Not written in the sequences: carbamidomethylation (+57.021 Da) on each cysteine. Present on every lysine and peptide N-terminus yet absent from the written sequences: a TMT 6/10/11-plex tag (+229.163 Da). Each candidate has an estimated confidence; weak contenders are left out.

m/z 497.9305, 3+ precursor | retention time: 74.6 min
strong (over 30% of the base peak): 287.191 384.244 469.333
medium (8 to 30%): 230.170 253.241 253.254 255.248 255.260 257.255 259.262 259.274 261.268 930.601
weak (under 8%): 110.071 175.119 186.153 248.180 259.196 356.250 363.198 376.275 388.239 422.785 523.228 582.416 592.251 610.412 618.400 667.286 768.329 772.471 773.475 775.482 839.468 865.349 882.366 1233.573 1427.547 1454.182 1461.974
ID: GPIINTGSCSTR
Certainty: 99%
Modified residues: only the fixed ones; Mass error: -1.2 ppm; Share of listed intensity explained: 51%; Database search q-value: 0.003; Protein: Vitellogenin domain-containing protein (MGAL_10B076141, A0A8B6HLJ4); Residues: 18-29; Order not fixed by the main ion series: G7-S8, S10-T11
Ion assignments: y1 at 175.119 | y3 at 363.198 | y4 at 523.228 | y6 at 667.286 | y7 at 768.329 | y8 at 882.366 | b1 at 287.191 | b2 at 384.244 | b4 at 610.412 | y5-H2O at 592.251 | y8-NH3 at 865.349 | a1 at 259.196 | a2 at 356.250 | a3 at 469.333 | a4 at 582.416 | whole tag at 230.170

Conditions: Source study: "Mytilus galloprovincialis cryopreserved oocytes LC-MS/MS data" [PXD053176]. The material is from Mytilus galloprovincialis. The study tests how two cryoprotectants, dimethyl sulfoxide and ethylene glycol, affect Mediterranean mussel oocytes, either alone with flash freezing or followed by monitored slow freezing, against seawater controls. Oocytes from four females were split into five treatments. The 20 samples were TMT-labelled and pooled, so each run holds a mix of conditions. Sample details: material: oocytes; multiplexed conditions: seawater control, DMSO 1.5 M, ethylene glycol 1.5 M, each cryoprotectant with flash freezing or monitored slow freezing; fraction: 5. The digest was prepared with trypsin. The mass spectrometer used for acquisition was LTQ Orbitrap Elite.